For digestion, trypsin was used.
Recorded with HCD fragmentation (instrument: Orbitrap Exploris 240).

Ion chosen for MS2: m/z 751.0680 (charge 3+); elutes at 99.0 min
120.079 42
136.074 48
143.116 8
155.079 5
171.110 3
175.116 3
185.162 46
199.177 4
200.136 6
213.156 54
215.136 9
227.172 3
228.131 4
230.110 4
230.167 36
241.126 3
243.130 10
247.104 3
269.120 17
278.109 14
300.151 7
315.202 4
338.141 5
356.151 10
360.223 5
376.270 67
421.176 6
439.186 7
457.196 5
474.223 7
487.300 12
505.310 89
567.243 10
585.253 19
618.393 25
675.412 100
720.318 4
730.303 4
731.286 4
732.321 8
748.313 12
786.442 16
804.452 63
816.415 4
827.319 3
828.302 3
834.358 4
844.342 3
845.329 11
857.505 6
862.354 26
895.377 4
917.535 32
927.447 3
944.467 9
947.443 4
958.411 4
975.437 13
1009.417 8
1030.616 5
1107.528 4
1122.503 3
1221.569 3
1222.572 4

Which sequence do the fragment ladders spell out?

The precursor's neutral mass is 2250.182 Da, given m/z 751.0680 and charge 3+.

Reading from the C-terminal end, the y series starts at water plus a proton (19.018):
y1 376.270: +357.252 = K(+229.16)
y2 505.310: +129.040 = E
y3 618.393: +113.083 = L/I
y4 675.412: +57.019 = G
y5 804.452: +129.040 = E
y6 917.535: +113.083 = L/I
y7 1030.616: +113.081 = L/I
The whole peptide (MH+) lies 1220.57 above the last y ion, matching residues not identified by this step

b series, read from the N-terminus, beginning at a proton (1.007):
b2 213.156: +212.149 = tentatively L/I + V, order unknown
b3 360.223: +147.067 = F
b? 816.415: +456.192 = residues not identified by this step
b? 944.467: +128.052 = Q
b? 1107.528: +163.061 = Y
b? 1221.569: +114.041 = N

That gives [212.149]F[456.192]QYNLLEGLEK[TMT6plex]; these steps do not settle the rest. Each L may be isoleucine.

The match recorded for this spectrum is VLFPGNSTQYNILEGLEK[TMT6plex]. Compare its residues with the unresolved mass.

212.149 Da is VL, whose residues add up to 212.152.
456.192 Da is PGNST, whose residues add up to 456.197.
The peptide's calculated mass is 2250.210 Da.

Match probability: 99%
Ion assignments: 376.270 (y1); 505.310 (y2); 618.393 (y3); 675.412 (y4); 804.452 (y5); 917.535 (y6); 1030.616 (y7); 213.156 (b2); 360.223 (b3); 816.415 (b8); 944.467 (b9); 1107.528 (b10); 1221.569 (b11); 487.300 (y2-H2O); 786.442 (y5-H2O); 927.447 (b9-NH3); 185.162 (a2); 143.116 (internal-GL-CO); 155.079 (internal-PG); 171.110 (internal-GL); 199.177 (internal-IL-CO); 200.136 (internal-NI-CO); 215.136 (internal-LE-CO); 227.172 (internal-IL); 228.131 (internal-NI); 230.110 (internal-TQ); 243.130 (internal-LE); 269.120 (internal-PGN); 278.109 (internal-YN); 300.151 (internal-LEG); 356.151 (internal-PGNS); 457.196 (internal-PGNST); 585.253 (internal-PGNSTQ); 120.079 (imm(F)); 136.074 (imm(Y)); 230.167 (cleaved tag); 1222.572 (b11 isotope)